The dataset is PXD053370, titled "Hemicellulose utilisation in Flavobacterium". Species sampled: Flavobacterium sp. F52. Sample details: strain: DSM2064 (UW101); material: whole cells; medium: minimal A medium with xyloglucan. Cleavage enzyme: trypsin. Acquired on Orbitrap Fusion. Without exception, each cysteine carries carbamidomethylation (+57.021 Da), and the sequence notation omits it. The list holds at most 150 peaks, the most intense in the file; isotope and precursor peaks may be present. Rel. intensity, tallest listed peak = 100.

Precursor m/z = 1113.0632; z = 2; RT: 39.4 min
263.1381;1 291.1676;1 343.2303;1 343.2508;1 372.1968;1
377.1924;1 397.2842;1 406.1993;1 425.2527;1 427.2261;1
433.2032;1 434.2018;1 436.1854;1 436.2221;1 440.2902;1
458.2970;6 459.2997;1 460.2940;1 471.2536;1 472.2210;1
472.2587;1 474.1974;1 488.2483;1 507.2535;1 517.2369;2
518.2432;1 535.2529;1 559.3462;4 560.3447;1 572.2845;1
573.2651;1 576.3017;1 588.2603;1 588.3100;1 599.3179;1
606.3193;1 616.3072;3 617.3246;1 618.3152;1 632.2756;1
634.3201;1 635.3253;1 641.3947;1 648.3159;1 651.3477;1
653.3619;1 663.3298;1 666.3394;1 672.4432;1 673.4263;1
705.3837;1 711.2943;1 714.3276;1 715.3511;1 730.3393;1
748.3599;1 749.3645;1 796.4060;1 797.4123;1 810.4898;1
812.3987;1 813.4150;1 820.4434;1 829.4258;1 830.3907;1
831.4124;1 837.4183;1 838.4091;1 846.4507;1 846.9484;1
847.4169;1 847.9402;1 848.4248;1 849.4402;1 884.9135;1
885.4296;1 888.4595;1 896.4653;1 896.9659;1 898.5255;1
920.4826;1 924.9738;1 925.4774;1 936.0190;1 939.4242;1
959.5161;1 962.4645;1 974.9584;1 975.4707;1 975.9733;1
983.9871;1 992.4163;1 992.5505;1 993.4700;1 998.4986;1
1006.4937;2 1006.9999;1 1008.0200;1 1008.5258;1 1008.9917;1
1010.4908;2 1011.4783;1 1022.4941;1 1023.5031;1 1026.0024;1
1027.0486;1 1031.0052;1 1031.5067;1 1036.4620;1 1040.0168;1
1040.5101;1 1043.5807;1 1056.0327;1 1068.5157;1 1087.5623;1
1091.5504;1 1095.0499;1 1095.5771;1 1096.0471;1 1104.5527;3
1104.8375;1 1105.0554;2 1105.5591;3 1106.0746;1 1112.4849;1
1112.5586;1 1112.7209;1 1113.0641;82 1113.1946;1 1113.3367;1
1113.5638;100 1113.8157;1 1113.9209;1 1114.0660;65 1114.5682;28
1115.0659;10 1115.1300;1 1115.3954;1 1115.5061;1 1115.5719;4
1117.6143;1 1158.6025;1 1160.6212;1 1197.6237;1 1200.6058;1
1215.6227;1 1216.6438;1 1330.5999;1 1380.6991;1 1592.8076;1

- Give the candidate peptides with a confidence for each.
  {"GGVYGTVNVYGDFSHLTPTIK": 0.99}

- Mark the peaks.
  internal-VY (263.14), y3-H2O (343.23), internal-NVYG (434.20), y4-H2O (440.29), y4 (458.30), y4 13C (459.30), a6 (507.25), b6-H2O (517.24), b6-H2O 13C (518.24), b6 (535.25), y5 (559.35), y5 13C (560.34), y11-H2O++ (599.32), a7 (606.32), b7-H2O (616.31), b7 (634.32), b7 13C (635.33), b8-H2O (730.34), b8 (748.36), b8 13C (749.36), y14++ (796.41), b9-H2O (829.43), b9-NH3 (830.39), y15-NH3++ (837.42), b9 (847.42), b9 13C (848.42), y16++ (896.47), y16++ 13C (896.97), y17++ (924.97), y17++ 13C (925.48), b19-NH3++ (974.96), b10-NH3 (993.47), y18++ (1006.49), y18++ 13C (1007.00), b10 (1010.49), b20-H2O++ (1031.01), b20-NH3++ (1031.51), b20++ (1040.02), b20++ 13C (1040.51), y9 (1043.58), y19++ (1056.03), parent-NH3++ (1104.55), parent-NH3++ 13C (1105.06), parent-NH3++ 13C2 (1105.56), parent++ (1113.06), parent++ 13C (1113.56), parent++ 13C2 (1114.07), parent++ 13C3 (1114.57), y10 (1158.60), y11-H2O (1197.62), y11 (1215.62)

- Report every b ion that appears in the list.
  b6, b7, b8, b9, b10 and b20.

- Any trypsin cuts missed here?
  It has none.

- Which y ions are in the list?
  y4, y5, y9, y10, y11, y14, y16, y17, y18 and y19.

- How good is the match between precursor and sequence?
  The computed m/z is 1113.0655; the error is therefore -2.1 ppm.